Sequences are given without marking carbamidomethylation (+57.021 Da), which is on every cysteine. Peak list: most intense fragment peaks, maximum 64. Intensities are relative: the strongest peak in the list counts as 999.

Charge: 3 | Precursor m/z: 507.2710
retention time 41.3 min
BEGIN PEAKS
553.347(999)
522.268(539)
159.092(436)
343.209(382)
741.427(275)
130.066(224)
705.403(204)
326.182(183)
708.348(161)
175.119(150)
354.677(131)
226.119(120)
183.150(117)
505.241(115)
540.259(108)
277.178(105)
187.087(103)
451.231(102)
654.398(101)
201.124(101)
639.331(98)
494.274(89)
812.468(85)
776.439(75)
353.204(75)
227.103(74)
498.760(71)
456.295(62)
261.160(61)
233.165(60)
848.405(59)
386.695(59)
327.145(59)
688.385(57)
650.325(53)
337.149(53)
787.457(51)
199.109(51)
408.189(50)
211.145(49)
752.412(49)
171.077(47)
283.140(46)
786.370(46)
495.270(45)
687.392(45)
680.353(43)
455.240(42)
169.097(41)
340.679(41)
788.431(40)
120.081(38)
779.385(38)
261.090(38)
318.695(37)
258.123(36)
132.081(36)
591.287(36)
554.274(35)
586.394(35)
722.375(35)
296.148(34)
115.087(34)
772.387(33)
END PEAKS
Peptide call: PQGPAAWASTPIPAR
Confidence in the match: 99%
Modified residues: none; Matched intensity: 66%; Backbone bonds with an ion: 11 of 14; From protein: Transmembrane protein PVRIG (PVRIG, Q6DKI7); Measured neutral mass: 1518.791 Da; Residues the ladder does not order: P1-Q2, P4-A5, P13-A14
Assignments:
175.119 → y(1)
343.209 → y(3)
456.295 → y(4)
553.347 → y(5)
277.178 → y(5)²⁺
654.398 → y(6)
741.427 → y(7)
812.468 → y(8)
226.119 → b(2)
283.140 → b(3)
451.231 → b(5)
522.268 → b(6)
708.348 → b(7)
779.385 → b(8)
326.182 → y(3)-NH3
318.695 → y(6)-H2O²⁺
639.331 → y(13)-NH3²⁺
505.241 → b(6)-NH3
848.405 → b(9)-H2O
494.274 → a(6)
680.353 → a(7)
169.097 → int(PA)
183.150 → int(PI-CO)
199.109 → int(TP)
211.145 → int(PI)
258.123 → int(AW)
159.092 → imm(W)

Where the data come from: Sample organism: Homo sapiens. Peptides were produced with trypsin as the protease. The technique used to fragment the peptides was HCD.